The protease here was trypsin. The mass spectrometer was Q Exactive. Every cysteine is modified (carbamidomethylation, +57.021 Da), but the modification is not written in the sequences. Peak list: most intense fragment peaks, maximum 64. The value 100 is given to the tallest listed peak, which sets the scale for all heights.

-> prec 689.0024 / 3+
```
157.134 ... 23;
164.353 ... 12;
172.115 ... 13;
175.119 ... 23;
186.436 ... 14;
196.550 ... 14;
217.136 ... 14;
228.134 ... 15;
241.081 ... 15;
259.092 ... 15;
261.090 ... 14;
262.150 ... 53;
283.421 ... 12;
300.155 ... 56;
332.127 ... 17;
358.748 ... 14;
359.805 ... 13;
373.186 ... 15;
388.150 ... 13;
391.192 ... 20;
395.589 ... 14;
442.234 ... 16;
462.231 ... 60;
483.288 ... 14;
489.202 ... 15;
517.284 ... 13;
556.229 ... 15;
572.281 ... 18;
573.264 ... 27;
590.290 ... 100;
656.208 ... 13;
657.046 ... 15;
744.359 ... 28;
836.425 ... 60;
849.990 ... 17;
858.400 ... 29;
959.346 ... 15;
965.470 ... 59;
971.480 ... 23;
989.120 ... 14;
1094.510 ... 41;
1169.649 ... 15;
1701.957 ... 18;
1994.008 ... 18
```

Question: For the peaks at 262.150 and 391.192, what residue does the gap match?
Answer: Between the peaks lies a gap of 129.042, matching glutamate (E), for which the residue mass is 129.043.

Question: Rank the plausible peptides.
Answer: LADLMEANLEEFVQAESR [high]

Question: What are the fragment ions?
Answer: 157.13 = a2 | 175.12 = y1 | 228.13 = int NL | 241.08 = int EE-H2O | 259.09 = int EE | 261.09 = int ME | 262.15 = y2 | 300.16 = b3 | 332.13 = int MEA | 373.19 = y3-H2O | 391.19 = y3 | 462.23 = y4 | 489.20 = int DLME | 572.28 = y5-H2O | 573.26 = y5-NH3 | 590.29 = y5 | 744.36 = b7 | 836.43 = y7 | 858.40 = b8 | 965.47 = y8 | 971.48 = b9 | 1094.51 = y9

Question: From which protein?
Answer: 2-aminomuconic semialdehyde dehydrogenase (ALDH8A1, A0A671W9X5), residues 77 to 94.

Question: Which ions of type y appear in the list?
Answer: y1, y2, y3, y4, y5, y7, y8 and y9.

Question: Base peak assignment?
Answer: You are looking at y5 at m/z 590.290, which corresponds to the last 5 residues (QAESR), charge 1+.